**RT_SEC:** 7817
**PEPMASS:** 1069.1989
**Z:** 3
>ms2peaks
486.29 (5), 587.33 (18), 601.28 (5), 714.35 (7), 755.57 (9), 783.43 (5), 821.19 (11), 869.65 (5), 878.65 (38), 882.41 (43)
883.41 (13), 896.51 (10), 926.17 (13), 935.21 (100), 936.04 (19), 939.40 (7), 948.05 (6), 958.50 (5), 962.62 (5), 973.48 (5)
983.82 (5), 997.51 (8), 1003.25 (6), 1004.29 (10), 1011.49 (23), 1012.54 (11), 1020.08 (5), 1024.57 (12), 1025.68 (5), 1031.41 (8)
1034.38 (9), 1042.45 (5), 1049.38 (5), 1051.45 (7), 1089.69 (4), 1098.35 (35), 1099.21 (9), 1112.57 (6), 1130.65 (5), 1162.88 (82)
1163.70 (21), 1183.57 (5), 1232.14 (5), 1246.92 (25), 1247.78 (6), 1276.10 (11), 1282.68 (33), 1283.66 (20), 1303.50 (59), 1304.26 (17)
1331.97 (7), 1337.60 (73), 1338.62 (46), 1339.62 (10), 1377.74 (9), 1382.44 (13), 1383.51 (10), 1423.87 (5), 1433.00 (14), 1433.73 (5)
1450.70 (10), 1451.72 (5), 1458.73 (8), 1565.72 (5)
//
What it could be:
1. RLSEPAELTDAVKVMDLPTQEPALGTTC(+57.02)Y	99%
PTMs: carbamidomethylation on C28 | Monoisotopic mass: 3204.5683 Da | Mass error: +2.1 ppm | Explained intensity: 76% | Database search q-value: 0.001 | Protein: Prostate-specific antigen (KLK3, P07288) | Location: 125-153 | Organism: Homo sapiens | Precursor neutral mass: 3204.575 Da
Fragment assignments: 601.28 is y5, 714.35 is y6, 882.41 is y8, 1011.49 is y9, 1337.60 is y12, 1450.70 is y13, 1565.72 is y14, 962.62 is y17++, 486.29 is b4, 783.43 is b7, 896.51 is b8, 997.51 is b9, 1112.57 is b10, 1183.57 is b11, 1282.68 is b12, 755.57 is b14++, 821.19 is b15++, 878.65 is b16++, 935.21 is b17++, 983.82 is b18++, 1034.38 is b19++, 1098.35 is b20++, 1162.88 is b21++, 1246.92 is b23++, 1303.50 is b24++, 1331.97 is b25++, 1382.44 is b26++, 1433.00 is b27++, 1433.73 is y13-NH3, 926.17 is b17-H2O++, 1423.87 is b27-H2O++, 883.41 is y8 isotope, 1012.54 is y9 isotope, 1283.66 is b12 isotope, 1338.62 is y12 isotope, 1451.72 is y13 isotope

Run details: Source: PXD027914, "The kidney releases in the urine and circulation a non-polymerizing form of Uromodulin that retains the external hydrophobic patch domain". Organism: Homo sapiens. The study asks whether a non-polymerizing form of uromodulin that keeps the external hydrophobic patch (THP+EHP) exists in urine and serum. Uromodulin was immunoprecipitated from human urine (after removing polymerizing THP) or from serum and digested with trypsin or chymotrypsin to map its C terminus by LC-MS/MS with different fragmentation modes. The sample: method: Orbitrap Fusion Lumos, chymotrypsin digest, CID. The proteins underwent chymotrypsin digestion. Frag. method: CID. Fragment m/z values are accurate only to about 0.5.